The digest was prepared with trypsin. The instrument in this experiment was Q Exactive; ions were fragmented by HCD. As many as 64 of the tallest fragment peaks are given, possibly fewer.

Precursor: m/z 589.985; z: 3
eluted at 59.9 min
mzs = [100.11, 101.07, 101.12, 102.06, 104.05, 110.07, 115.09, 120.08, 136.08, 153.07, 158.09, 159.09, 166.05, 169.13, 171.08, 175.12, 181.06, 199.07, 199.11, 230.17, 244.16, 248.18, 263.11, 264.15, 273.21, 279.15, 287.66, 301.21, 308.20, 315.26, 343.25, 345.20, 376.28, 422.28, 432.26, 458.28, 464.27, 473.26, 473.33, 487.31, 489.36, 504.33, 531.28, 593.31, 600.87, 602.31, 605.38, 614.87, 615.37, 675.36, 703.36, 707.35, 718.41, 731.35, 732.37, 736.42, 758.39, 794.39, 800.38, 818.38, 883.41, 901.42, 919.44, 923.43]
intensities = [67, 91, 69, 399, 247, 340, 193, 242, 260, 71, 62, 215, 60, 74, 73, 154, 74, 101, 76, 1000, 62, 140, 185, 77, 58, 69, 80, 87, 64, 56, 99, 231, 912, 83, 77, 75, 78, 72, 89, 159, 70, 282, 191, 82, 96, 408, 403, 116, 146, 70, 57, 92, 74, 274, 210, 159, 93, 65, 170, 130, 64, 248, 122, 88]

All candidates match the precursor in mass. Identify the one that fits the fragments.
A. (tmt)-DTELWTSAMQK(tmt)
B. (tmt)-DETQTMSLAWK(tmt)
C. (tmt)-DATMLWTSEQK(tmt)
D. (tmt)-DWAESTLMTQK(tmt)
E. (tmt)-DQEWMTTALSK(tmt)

D. Match counts for b and y ions: 3 for A, 3 for B, 3 for C, 10 for D and 4 for E.

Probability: 99%
Matched peaks: 101.07 is imm(Q) | 102.06 is imm(E) | 104.05 is imm(M) | 159.09 is imm(W) | 230.17 is cleaved tag | 244.16 is y2-NH3(2+) | 345.20 is b1 | 376.28 is y1 | 487.31 is y2-NH3 | 504.33 is y2 | 531.28 is b2 | 602.31 is b3 | 605.38 is y3 | 703.36 is a4 | 718.41 is y4-H2O | 731.35 is b4 | 736.42 is y4 | 800.38 is b5-H2O | 818.38 is b5 | 901.42 is b6-H2O | 919.44 is b6